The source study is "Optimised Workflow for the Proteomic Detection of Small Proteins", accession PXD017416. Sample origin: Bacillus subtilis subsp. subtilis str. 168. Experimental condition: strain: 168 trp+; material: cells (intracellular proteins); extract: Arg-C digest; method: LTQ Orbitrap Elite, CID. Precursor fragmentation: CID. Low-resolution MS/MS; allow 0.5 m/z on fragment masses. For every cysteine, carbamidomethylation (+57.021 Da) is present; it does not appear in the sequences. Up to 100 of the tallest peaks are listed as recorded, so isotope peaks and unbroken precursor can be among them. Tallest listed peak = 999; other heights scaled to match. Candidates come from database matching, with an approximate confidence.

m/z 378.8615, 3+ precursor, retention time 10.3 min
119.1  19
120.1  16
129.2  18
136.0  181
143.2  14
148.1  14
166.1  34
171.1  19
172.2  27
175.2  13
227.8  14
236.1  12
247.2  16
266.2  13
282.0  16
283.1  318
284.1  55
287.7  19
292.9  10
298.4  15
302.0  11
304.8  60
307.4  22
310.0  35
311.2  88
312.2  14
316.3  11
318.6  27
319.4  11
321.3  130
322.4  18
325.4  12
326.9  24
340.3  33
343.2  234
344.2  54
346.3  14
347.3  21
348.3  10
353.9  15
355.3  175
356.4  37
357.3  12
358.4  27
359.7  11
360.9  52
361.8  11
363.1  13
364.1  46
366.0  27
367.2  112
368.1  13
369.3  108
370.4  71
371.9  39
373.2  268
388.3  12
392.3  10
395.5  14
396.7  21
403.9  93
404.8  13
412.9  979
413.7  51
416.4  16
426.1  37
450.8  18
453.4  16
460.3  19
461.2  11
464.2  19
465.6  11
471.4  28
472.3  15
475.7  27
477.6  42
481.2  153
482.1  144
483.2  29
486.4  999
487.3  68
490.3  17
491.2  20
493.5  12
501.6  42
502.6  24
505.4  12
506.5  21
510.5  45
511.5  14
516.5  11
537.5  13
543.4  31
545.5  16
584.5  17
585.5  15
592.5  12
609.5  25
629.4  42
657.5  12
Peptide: YFDTHKPAR, confident, 99%
Monoisotopic mass: 1133.5618 Da; Precursor error: +0.8 ppm; Matched intensity: 63%; Cleavages seen: 7 of 8; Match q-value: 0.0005; Species: Bacillus subtilis; Residues the ladder does not order: P7-A8
Peak assignments: 136.0 imm. Y, 283.1 a2, 304.8 y5++, 311.2 b2, 321.3 b8+++, 343.2 y3, 355.3 y6++, 373.2 parent-H2O+++, 396.7 b6++, 403.9 y7-H2O++, 412.9 y7++, 426.1 b3, 471.4 y4, 481.2 b8++, 486.4 y8++